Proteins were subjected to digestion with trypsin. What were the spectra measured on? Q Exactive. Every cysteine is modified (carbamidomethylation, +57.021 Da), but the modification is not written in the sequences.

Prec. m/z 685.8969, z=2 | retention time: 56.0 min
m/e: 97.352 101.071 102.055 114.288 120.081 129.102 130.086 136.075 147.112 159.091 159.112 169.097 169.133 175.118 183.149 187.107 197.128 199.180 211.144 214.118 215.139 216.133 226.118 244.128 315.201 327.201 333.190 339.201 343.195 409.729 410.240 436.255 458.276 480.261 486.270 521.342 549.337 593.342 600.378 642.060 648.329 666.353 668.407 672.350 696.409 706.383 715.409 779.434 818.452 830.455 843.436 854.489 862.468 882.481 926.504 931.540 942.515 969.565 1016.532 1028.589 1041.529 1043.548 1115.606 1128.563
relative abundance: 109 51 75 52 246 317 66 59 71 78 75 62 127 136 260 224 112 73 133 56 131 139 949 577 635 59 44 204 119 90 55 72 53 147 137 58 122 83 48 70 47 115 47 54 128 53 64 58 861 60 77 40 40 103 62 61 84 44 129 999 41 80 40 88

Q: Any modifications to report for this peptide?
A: No.

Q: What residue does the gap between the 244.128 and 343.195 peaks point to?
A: The interval measures 99.067 and matches valine (V), residue mass 99.068.

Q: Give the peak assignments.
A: 101.07 [imm(Q)]; 120.08 [imm(F)]; 129.10 [y(1)-H2O]; 130.09 [y(1)-NH3]; 147.11 [y(1)]; 159.09 [imm(W)]; 159.11 [a(2)]; 169.10 [b(2)-H2O]; 169.13 [internal-VP-CO]; 183.15 [internal-PL-CO]; 187.11 [b(2)]; 197.13 [internal-VP]; 211.14 [internal-PL]; 216.13 [a(3)]; 226.12 [b(3)-H2O]; 244.13 [b(3)]; 315.20 [a(4)]; 333.19 [y(2)]; 339.20 [internal-LPQ]; 343.20 [b(4)]; 409.73 [y(6)²⁺]; 436.26 [internal-PLPQ]; 480.26 [y(3)]; 486.27 [internal-PQIF]; 549.34 [internal-PLPQI]; 593.34 [y(4)]; 672.35 [internal-PQIFW]; 696.41 [internal-PLPQIF]; 818.45 [y(6)]; 931.54 [y(7)]; 1028.59 [y(8)]

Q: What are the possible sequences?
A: VSGVPLPQIFWK (firm, 99%)

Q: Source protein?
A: Palladin (PALLD, A0A8P0P0C2), residues 1259 to 1270; it is shared, with other genes numbering 4.

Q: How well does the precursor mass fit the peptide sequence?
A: The expected m/z is 685.8952, making the error +2.5 ppm.

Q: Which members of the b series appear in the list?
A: b2, b3 and b4.